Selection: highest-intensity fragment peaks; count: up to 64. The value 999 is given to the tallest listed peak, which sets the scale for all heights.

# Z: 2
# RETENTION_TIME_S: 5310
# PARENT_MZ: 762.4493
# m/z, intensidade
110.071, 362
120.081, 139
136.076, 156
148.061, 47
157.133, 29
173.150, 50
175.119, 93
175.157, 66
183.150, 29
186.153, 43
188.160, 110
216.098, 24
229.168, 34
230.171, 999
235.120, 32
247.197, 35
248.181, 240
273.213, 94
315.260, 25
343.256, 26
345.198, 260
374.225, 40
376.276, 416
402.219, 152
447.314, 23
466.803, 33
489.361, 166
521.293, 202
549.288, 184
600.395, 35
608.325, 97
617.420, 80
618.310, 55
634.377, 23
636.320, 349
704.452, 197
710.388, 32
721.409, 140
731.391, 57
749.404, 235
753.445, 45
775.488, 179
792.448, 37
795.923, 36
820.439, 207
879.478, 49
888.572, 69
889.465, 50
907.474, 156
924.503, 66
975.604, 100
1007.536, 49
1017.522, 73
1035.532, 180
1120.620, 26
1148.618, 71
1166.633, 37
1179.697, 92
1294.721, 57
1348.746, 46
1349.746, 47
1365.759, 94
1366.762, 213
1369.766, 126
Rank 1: [TMT6plex]-DGFSLASQLK[TMT6plex]
Conf.: confident, 99%
Modifications: a TMT 6/10/11-plex tag on the N-terminus and a TMT 6/10/11-plex tag on K10 | Chemical formula: C63[13C]8H116N14[15N]2O20 | Error: +5.2 ppm | Bonds covered: 9 of 9 | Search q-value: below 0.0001 | Taxon: Homo sapiens | Observed mass: 1522.884 Da
Peak assignments:
m/z 376.276: y(1)
m/z 489.361: y(2)
m/z 617.420: y(3)
m/z 704.452: y(4)
m/z 775.488: y(5)
m/z 888.572: y(6)
m/z 975.604: y(7)
m/z 1179.697: y(9)
m/z 345.198: b(1)
m/z 402.219: b(2)
m/z 549.288: b(3)
m/z 636.320: b(4)
m/z 749.404: b(5)
m/z 820.439: b(6)
m/z 907.474: b(7)
m/z 1035.532: b(8)
m/z 1148.618: b(9)
m/z 600.395: y(3)-NH3
m/z 618.310: b(4)-H2O
m/z 731.391: b(5)-H2O
m/z 889.465: b(7)-H2O
m/z 1017.522: b(8)-H2O
m/z 374.225: a(2)
m/z 521.293: a(3)
m/z 608.325: a(4)
m/z 721.409: a(5)
m/z 792.448: a(6)
m/z 879.478: a(7)
m/z 1007.536: a(8)
m/z 1120.620: a(9)
m/z 753.445: precursor-H2O 2+
m/z 216.098: internal SQ
m/z 120.081: imm(F)
m/z 230.171: tag ion

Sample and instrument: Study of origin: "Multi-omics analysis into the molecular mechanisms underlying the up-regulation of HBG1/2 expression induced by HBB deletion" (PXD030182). The sample derives from Homo sapiens. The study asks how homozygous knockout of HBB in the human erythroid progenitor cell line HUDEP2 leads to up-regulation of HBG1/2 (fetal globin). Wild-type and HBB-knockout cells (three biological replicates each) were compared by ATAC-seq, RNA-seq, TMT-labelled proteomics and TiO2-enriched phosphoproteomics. Recorded for this sample: strain: HUDEP2; material: cells; mixed conditions: wild type and HBB knockout. The protease used was trypsin. Instrument: LTQ Orbitrap, HCD.